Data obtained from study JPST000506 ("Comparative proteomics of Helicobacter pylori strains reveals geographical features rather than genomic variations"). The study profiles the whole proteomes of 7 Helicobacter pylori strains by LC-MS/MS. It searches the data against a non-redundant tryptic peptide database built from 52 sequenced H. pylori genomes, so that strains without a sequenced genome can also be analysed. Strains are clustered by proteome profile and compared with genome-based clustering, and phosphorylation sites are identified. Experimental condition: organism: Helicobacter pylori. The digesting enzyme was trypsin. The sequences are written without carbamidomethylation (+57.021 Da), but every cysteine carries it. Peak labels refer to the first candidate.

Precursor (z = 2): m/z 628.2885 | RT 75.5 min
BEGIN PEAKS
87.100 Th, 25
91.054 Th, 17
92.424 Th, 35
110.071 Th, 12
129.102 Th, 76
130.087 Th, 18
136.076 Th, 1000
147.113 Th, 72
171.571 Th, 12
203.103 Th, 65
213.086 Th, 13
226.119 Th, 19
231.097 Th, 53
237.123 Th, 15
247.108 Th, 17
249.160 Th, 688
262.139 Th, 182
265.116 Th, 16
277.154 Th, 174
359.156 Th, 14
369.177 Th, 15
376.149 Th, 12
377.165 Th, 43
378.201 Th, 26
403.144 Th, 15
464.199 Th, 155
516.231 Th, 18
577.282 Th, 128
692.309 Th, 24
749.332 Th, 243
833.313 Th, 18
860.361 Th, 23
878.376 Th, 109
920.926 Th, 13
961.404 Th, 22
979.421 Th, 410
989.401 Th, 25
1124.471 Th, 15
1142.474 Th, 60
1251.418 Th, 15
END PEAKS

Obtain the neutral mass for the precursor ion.
1254.562 Da; that is (m/z − 1.00728) times 2.

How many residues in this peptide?
11 residues long.

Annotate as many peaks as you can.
{"y1 +K": 147.113, "y2 +D": 262.139, "y3 +D": 377.165, "y4 +S": 464.199, "y5 +L": 577.282, "y6 +D": 692.309, "y7 +G": 749.332, "y8 +E": 878.376, "y9 +T": 979.421, "y10 +Y": 1142.474, "b2 +LY": 277.154, "b3 +T": 378.201, "y1-H2O": 129.102, "y1-NH3": 130.087, "y3-H2O": 359.156, "y8-H2O": 860.361, "y9-H2O": 961.404, "y10-H2O": 1124.471, "a2": 249.160, "TE-CO internal": 203.103, "TE-H2O internal": 213.086, "TE internal": 231.097, "YT-CO internal": 237.123, "YT-H2O internal": 247.108, "YT internal": 265.116, "TEGD internal": 403.144, "imm Y": 136.076}

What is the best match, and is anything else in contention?
LYTEGDLSDDK (0.99)

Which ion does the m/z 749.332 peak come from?
For m/z 749.332, the assignment is y7: the last 7 residues (GDLSDDK), charge 1+.

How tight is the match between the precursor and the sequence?
The calculated m/z comes out at 628.2881, for an error of +0.7 ppm.